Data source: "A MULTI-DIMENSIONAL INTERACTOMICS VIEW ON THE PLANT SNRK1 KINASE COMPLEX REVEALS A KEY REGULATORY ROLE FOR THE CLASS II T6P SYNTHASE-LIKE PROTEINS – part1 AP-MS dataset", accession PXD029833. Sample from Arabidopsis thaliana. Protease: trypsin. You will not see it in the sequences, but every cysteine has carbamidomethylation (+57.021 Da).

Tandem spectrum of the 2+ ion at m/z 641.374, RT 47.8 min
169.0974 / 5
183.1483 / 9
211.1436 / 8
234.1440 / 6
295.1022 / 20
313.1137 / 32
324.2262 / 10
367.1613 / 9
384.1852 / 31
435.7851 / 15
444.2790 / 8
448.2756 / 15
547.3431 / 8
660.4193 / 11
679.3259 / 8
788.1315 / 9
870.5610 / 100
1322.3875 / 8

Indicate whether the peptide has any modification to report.
Yes. What should be reported: cyclisation to pyroglutamate on the N-terminus.

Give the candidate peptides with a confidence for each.
[Gln->pyro-Glu]-QSNVPLLVTLSK (confidence 99%)

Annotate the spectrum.
y2 +SK = 234.1440, y4 +TL = 448.2756, y5 +V = 547.3431, y8 +PLL = 870.5610, y8^2 = 435.7851, b3 +[Gln->pyro-Glu]-QSN = 313.1137, b3-H2O = 295.1022, internal PL-CO = 183.1483, internal PL = 211.1436, internal PLL = 324.2262

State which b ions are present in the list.
b3.

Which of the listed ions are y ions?
y2, y4, y5 and y8.

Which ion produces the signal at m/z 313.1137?
m/z 313.1137 represents b3, namely the first 3 residues (QSN), charge 1+.